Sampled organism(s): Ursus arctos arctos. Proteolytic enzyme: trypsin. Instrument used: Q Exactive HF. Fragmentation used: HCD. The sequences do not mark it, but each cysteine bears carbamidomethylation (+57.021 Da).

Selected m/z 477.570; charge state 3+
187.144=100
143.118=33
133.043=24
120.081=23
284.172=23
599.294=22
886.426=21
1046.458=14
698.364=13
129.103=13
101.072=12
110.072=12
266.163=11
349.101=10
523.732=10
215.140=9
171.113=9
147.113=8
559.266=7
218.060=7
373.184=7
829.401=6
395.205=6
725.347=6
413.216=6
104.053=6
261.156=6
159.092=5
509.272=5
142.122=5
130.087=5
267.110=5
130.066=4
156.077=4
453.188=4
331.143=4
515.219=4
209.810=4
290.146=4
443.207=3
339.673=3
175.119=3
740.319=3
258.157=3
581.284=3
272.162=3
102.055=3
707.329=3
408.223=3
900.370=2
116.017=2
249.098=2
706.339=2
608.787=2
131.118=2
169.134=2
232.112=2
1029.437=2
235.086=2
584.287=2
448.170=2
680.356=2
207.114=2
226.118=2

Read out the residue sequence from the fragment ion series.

Neutral mass 1429.688 Da (precursor m/z 477.570, 3+).

We read the y series from the C-terminus, starting from water plus a proton (19.018):
y1 147.113: +128.095 = K
y2 284.172: +137.059 = H
y3 413.216: +129.044 = E
y4 599.294: +186.078 = W
y5 698.364: +99.070 = V
y6 829.401: +131.037 = M
y7 886.426: +57.025 = G
y8 1046.458: +160.032 = C(+57.02)
From the last y ion up to MH+: 384.24 = a gap of unknown composition

Reading the b ions from the N-terminus, with a proton (1.007) as the start:
b2 215.140: +214.133 = tentatively L/I + T, order unknown
b3 272.162: +57.022 = G

b 272.162 plus y 1046.458 differs from the neutral mass plus two protons by 113.08 = L/I

The steps fix [gap 214.133]GLCGMVWEHK, where a mass stands for residues that they leave open. L = Leu or Ile.

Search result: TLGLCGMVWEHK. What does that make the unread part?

- TL: calculated 214.132, observed 214.133
Its calculated mass is 1429.685 Da, and the precursor gives 1429.688.

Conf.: 99%
Explained peaks: 187.144 a(2), 143.118 LG-CO internal, 133.043 imm C(cam), 284.172 y(2), 599.294 y(4), 886.426 y(7), 1046.458 y(8), 698.364 y(5), 129.103 y(1)-H2O, 110.072 imm H, 266.163 y(2)-H2O, 349.101 CGM internal, 523.732 y(8) 2+, 215.140 b(2), 171.113 LG internal, 147.113 y(1), 218.060 CG internal, 829.401 y(6), 395.205 y(3)-H2O, 413.216 y(3), 104.053 imm M, 159.092 imm W, 130.087 y(1)-NH3, 267.110 EH internal, 453.188 WEH internal, 331.143 GLC internal, 515.219 y(8)-NH3 2+, 581.284 y(4)-H2O, 272.162 b(3), 102.055 imm E, 249.098 EH-H2O internal, 608.787 y(10) 2+, 1029.437 y(8)-NH3, 584.287 b(6)-H2O, 448.170 CGMV internal, 680.356 y(5)-H2O, 207.114 y(3) 2+